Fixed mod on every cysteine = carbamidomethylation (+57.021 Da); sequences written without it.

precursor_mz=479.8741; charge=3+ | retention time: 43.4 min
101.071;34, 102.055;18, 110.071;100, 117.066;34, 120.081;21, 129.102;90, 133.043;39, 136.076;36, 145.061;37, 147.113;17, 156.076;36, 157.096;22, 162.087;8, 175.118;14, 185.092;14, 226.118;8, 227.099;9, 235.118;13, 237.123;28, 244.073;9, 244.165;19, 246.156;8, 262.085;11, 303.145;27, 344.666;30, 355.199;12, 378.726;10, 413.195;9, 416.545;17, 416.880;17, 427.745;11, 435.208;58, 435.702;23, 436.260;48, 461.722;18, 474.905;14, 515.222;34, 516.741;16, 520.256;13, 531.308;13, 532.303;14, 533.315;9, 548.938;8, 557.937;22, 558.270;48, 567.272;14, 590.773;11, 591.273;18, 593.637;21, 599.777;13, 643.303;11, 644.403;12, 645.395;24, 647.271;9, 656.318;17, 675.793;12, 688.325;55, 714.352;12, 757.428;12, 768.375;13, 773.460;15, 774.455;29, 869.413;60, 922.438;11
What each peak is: immonium H (110.071); y7 (869.413); y7++ (435.208); immonium C(cam) (133.043); b2 (145.061); immonium Y (136.076); y1 (156.076); y4 (515.222); a2 (117.066); y2 (303.145); immonium F (120.081); immonium E (102.055); y8++ (516.741); y9++ (567.272); int. PEK (355.199); y11++ (675.793)
ID: SGCTYPEKPDFH
P(correct): 0.99
Lower-ranked matches: none close
Modified residues: only the fixed ones
Molecular formula: C63H88N16O21S
Precursor mass error: -1.8 ppm
Bonds covered: 8 of 11
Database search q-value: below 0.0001
Stretches of unproven order: P6-K8, P9-D10

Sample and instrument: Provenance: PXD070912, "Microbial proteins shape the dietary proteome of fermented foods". Recorded for this sample: material: tempeh; extract: SDS lysate, S-Trap tryptic peptides. The sample was digested using trypsin. Data were collected with HCD fragmentation on Orbitrap Exploris 480.